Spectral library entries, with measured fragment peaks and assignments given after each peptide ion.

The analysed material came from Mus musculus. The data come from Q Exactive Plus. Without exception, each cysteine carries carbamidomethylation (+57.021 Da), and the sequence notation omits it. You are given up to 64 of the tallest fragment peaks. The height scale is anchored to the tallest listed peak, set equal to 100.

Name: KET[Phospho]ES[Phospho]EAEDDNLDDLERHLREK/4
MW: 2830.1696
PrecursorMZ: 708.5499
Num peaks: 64
194.030 15
199.071 5
201.087 6 int(EA)
210.025 100
211.009 17
212.020 5
212.041 5
237.006 5
240.133 5 b2-H2O
241.997 6
246.078 7
258.144 12 b2
320.649 4
369.638 8
383.636 10 b6-H3PO4^2
419.155 10 b7-H3PO4^2
470.226 5 b4-H3PO4
483.677 6 b8-H3PO4^2
540.817 15 y8^2
568.200 7 b4
584.283 5
585.816 5
591.796 8
598.331 24 y9^2
621.290 6
626.966 5
627.301 8
637.221 7 b5-H3PO4
647.330 5 y10-NH3^2
648.337 5
655.843 68 y10^2
668.282 10
675.545 5
679.801 5
680.053 6
705.351 6
712.385 32 y11^2
717.379 7
739.324 13
740.317 4
760.893 9 y12-NH3^2
763.373 5
766.263 46 b6-H3PO4
769.407 37 y12^2
774.892 4
818.412 9 y13-NH3^2
820.397 7
826.920 35 y13^2
832.406 4
837.299 30 b7-H3PO4
864.239 7 b6
866.911 4
875.427 7 y14-H2O^2
875.920 26 y14-NH3^2
884.434 59 y14^2
931.439 10
935.282 14 b7
939.950 16 y15-H2O^2
940.444 23 y15-NH3^2
948.956 28 y15^2
966.333 9
984.481 5 y16^2
1064.321 5 b8
1196.400 4 b10-H3PO4
Estimated confidence: 99%